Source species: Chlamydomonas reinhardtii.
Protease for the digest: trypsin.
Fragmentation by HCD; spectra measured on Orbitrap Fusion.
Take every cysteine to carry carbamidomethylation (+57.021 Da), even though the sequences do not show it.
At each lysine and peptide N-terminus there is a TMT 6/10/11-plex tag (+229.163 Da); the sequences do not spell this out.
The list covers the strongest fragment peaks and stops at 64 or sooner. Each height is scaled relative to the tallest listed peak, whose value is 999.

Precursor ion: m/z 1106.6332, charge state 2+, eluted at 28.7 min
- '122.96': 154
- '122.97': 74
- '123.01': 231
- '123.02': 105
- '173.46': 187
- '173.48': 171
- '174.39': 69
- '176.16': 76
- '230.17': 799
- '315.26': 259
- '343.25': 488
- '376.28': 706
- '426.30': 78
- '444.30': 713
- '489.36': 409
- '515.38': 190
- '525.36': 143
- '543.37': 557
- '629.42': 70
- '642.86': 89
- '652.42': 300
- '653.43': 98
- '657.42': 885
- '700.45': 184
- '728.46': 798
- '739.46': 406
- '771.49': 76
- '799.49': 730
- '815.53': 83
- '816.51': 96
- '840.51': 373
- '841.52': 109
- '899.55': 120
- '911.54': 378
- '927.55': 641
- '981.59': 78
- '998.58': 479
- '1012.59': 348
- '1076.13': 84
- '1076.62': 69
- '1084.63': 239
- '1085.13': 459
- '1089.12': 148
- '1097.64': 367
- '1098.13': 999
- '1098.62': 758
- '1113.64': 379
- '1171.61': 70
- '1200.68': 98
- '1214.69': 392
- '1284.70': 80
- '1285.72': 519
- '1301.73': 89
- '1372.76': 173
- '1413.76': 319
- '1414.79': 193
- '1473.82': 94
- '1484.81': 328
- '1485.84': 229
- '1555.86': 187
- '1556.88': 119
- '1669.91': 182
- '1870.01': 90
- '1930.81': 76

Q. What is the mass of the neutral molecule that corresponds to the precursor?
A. 2211.252 Da, from (m/z − 1.00728) × 2.

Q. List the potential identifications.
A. LTVNAAQATTTATSYLK 99%

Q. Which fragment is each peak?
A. 1098.13 (precursor-17(2+)) | 657.42 (b4) | 230.17 (cleaved tag) | 728.46 (b5) | 799.49 (b6) | 444.30 (b2) | 376.28 (y1) | 927.55 (b7) | 543.37 (b3) | 1285.72 (y10) | 343.25 (b1) | 998.58 (b8) | 489.36 (y2) | 739.46 (y4) | 1214.69 (y9) | 1113.64 (y8) | 911.54 (y6) | 840.51 (y5) | 1097.64 (precursor-18(2+)) | 1012.59 (y7) | 1484.81 (y12) | 1413.76 (y11) | 652.42 (y3) | 315.26 (a1) | 515.38 (a3) | 1555.86 (y13) | 700.45 (a5) | 1669.91 (y14) | 1372.76 (b12) | 525.36 (b3-18) | 899.55 (a7) | 1200.68 (b10) | 1473.82 (b13) | 1870.01 (y16) | 1301.73 (b11) | 1284.70 (b11-17) | 426.30 (b2-18) | 771.49 (a6) | 629.42 (a4)